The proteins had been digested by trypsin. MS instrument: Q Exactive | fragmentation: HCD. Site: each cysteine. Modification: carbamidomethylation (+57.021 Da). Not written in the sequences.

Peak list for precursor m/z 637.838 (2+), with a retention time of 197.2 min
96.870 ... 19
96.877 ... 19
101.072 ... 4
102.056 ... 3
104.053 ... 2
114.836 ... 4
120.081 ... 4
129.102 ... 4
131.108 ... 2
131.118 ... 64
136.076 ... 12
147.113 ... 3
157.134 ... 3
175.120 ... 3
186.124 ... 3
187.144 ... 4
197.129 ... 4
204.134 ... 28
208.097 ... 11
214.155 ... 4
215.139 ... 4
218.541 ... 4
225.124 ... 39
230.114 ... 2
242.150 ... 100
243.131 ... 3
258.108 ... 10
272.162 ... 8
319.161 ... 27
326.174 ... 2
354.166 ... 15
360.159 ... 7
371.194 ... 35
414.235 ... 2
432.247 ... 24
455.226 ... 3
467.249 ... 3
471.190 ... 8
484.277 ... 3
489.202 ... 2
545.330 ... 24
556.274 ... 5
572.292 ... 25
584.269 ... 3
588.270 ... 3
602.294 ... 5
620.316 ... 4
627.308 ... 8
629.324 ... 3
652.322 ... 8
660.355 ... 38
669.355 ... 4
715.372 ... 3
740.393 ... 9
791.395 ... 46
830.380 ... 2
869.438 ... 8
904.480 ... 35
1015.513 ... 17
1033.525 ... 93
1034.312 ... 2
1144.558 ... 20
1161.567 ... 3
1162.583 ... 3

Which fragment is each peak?
147.11 y1 +K | 204.13 y2 +G | 319.16 y3 +D | 432.25 y4 +L | 545.33 y5 +L | 660.36 y6 +D | 791.40 y7 +M | 904.48 y8 +L | 1033.53 y9 +E | 242.15 b2 +LQ | 371.19 b3 +E | 484.28 b4 +L | 129.10 y1-H2O | 186.12 y2-H2O | 414.24 y4-H2O | 1015.51 y9-H2O | 1144.56 y10-NH3 | 572.29 y10-H2O^2 | 225.12 b2-NH3 | 354.17 b3-NH3 | 467.25 b4-NH3 | 214.16 a2 | 629.32 precursor-NH3^2 | 230.11 internal QE-CO | 258.11 internal QE | 360.16 internal LMD | 489.20 internal ELMD | 101.07 imm. Q | 102.06 imm. E | 104.05 imm. M

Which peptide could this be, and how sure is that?
LQELMDLLDGK (prob. 0.99)

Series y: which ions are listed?
y1, y2, y3, y4, y5, y6, y7, y8 and y9.

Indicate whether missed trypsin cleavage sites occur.
None present.

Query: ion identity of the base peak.
For m/z 242.150, the assignment is b2: the first 2 residues (LQ), charge 1+.